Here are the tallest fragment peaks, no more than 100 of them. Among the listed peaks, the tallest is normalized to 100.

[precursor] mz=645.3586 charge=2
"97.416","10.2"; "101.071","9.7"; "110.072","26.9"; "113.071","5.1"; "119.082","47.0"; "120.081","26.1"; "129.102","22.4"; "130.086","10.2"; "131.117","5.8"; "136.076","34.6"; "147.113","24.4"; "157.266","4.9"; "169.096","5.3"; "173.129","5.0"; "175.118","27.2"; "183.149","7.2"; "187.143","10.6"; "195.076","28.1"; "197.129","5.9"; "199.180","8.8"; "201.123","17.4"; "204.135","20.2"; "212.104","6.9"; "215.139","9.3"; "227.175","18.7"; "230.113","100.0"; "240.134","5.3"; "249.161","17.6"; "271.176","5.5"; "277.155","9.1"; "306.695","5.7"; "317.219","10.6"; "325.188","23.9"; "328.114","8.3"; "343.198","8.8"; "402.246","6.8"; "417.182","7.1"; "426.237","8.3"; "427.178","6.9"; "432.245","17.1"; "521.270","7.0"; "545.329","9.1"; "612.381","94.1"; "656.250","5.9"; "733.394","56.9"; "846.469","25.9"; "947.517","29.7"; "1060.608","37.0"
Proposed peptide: TQLTIGMLDLGK
Confidence in the match: 99%
Chemical formula: C56H100N14O18S | Intensity explained: 50% | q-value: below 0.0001 | Protein: Collagen alpha-5(VI) chain (Col6a5, A6H584) | Position in protein: 1393-1404 | Organism: Mus musculus | Neutral mass: 1288.703 Da | Order not fixed by the main ion series: T1-Q2, G6-M7
Annotated peaks:
ion	m/z
y1	147.113
y2	204.135
y3	317.219
y4	432.245
y5	545.329
y7	733.394
y8	846.469
y9	947.517
y10	1060.608
b2	230.113
b3	343.198
y1-18	129.102
y1-17	130.086
b2-18	212.104
b3-18	325.188
b4-18	426.237
int. LT-28	187.143
int. LT-18	197.129
int. LT	215.139
int. GMLD	417.182
Imm-Q	101.071

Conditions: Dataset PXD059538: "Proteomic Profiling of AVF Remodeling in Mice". Material from Mus musculus was analysed. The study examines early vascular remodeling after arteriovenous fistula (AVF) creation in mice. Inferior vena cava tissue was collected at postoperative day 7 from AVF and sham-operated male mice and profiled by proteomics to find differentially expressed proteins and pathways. Recorded for this sample: material: inferior vena cava tissue; time: postoperative day 7. Peptides were generated by digestion with trypsin. The experiment used Q Exactive HF as its mass spectrometer.